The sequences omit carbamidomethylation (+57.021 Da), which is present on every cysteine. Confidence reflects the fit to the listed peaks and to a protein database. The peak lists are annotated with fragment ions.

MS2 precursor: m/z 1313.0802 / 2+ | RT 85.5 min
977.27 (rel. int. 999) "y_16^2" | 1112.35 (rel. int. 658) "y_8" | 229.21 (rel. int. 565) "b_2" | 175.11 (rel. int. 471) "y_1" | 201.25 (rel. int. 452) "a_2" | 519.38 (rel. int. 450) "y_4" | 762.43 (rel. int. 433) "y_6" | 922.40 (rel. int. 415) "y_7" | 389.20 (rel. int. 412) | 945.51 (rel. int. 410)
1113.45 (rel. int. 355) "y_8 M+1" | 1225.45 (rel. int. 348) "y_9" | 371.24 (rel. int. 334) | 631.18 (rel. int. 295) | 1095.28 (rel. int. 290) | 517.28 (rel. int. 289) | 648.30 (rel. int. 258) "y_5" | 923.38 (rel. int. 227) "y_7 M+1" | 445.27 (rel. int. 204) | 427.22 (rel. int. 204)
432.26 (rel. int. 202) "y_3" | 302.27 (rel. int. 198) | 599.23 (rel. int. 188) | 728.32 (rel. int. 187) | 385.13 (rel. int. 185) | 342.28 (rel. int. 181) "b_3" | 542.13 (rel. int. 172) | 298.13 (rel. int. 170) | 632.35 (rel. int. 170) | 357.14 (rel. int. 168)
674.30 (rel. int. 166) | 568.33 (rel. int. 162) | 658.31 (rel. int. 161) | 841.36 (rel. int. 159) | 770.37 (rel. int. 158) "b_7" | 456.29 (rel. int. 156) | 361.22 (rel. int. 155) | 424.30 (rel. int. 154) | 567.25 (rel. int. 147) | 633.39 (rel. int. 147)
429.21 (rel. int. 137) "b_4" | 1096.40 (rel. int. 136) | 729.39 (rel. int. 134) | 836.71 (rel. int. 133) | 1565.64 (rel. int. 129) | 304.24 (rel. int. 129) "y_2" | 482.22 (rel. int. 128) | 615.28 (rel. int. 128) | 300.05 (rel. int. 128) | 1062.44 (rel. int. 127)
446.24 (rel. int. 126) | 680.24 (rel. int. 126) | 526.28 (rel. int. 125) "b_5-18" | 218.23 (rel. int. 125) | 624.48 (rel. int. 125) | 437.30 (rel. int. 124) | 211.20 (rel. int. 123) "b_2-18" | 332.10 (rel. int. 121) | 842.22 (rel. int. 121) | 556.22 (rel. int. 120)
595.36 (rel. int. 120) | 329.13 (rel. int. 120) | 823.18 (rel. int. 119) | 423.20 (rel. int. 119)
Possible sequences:
1. DILSDEPGM(ox)SPLEIW(kyn)CNESQER (90%)
Elemental formula: C108H169N29O43S2
Intensity explained: 46%
Bond coverage: 14 of 21
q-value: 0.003
Observed mass: 2624.146 Da

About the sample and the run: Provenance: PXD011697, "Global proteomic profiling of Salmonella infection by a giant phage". The sample comes from Salmonella phage SPN3US. Sample conditions: material: cells; medium: M9CA medium with glucose. Digestion enzyme: trypsin. The data come from Orbitrap Fusion Lumos. MS2 resolution: low (0.5 m/z tolerance).